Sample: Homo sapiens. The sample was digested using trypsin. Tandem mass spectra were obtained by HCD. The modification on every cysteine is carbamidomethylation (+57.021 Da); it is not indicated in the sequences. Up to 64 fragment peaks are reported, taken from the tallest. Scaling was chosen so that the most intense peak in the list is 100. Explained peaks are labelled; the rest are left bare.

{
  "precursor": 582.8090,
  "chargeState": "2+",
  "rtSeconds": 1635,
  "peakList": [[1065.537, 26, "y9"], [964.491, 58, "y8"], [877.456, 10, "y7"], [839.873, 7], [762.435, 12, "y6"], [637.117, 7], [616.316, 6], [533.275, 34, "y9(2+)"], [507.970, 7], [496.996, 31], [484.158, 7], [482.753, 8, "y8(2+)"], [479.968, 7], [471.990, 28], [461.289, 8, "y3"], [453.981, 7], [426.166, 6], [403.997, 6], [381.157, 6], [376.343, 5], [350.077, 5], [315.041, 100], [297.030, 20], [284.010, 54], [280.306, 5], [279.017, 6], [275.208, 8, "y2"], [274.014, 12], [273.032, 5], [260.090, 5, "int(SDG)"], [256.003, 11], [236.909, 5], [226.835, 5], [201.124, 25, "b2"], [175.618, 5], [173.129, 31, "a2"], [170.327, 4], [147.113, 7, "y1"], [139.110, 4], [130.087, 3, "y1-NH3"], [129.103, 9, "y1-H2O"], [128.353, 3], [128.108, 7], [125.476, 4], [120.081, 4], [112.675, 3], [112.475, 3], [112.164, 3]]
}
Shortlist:
1) VTSDGMLWKK: 0.99
Theoretical neutral mass: 1163.6009 Da; Precursor error: +2.2 ppm; Explained intensity: 38%; Protein match: F-box/WD repeat-containing protein 1A (BTRC, Q9Y297); Position in protein: 218-227; Protein's organism: Homo sapiens; Observed mass: 1163.603 Da; Stretches of unproven order: G5-L7